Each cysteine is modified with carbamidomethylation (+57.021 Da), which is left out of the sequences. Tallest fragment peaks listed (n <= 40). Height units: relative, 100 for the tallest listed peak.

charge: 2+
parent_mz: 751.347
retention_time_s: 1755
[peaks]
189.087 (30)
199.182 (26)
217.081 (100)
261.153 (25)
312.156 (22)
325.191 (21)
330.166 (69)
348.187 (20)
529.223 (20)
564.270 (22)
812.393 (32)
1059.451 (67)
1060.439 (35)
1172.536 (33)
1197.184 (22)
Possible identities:
1. TDIISCTFTDSNK (99%)
Monoisotopic mass: 1500.6766 Da
Matched intensity: 77%
Bonds covered: 7 of 12
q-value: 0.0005
Annotation:
  189.087 a2
  217.081 b2
  261.153 y2
  312.156 b3-H2O
  330.166 b3
  348.187 y3
  564.270 y5
  812.393 y7
  1059.451 y9
  1172.536 y10

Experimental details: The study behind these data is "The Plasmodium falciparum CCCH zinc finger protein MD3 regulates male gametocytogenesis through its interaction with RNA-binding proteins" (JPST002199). Sample conditions: organism: Plasmodium falciparum. Digestion enzyme: trypsin. Fragmentation technique: HCD.